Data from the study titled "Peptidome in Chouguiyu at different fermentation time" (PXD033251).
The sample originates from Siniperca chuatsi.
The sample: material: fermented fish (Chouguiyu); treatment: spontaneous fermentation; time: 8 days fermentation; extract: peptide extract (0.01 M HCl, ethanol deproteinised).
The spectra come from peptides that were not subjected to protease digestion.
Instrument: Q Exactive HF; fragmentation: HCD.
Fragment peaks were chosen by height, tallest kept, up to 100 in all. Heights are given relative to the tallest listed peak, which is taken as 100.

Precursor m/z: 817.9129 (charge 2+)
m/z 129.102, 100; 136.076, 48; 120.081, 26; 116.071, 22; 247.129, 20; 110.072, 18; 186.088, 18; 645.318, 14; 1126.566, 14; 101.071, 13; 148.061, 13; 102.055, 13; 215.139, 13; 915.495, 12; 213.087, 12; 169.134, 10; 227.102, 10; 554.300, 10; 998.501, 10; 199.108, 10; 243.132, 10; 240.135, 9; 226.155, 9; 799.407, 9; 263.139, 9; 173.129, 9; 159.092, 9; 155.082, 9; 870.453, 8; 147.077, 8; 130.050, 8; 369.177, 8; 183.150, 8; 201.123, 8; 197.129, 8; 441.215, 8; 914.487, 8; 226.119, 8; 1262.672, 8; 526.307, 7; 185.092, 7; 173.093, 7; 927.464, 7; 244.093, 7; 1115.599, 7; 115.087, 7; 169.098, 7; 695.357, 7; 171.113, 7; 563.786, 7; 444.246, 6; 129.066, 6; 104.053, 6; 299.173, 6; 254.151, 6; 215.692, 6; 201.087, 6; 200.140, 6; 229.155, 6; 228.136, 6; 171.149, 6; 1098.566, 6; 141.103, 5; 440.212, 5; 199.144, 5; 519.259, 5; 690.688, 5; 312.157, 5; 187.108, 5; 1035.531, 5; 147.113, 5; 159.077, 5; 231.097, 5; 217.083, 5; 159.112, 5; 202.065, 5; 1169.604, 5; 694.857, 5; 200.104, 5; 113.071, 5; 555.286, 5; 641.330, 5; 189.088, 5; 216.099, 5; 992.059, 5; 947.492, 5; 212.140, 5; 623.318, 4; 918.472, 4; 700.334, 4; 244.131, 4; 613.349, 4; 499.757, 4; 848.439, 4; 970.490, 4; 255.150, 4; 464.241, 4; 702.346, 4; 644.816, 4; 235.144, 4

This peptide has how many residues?
15 residues in total.

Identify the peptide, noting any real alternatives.
ANIKWGEAGAQYVVE (0.99)

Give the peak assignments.
148.06 (y1+), 247.13 (y2+), 186.09 (b2+), 299.17 (b3+), 613.35 (b5+), 799.41 (b7+), 870.45 (b8+), 927.46 (b9+), 464.24 (b9++), 998.50 (b10+), 499.76 (b10++), 1126.57 (b11+), 563.79 (b11++), 645.32 (b12++), 694.86 (b13++), 130.05 (y1-H2O+), 1098.57 (a11+), 200.10 (internal AGA), 101.07 (immonium Q), 102.06 (immonium E), 136.08 (immonium Y), 159.09 (immonium W), 695.36 (b13++ isotope)

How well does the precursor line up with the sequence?
The theoretical value, m/z 817.9123, yields a relative error of +0.7 ppm.

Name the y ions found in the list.
y1 and y2.

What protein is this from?
Glyceraldehyde-3-phosphate dehydrogenase (D7RF66), residues 81 to 95.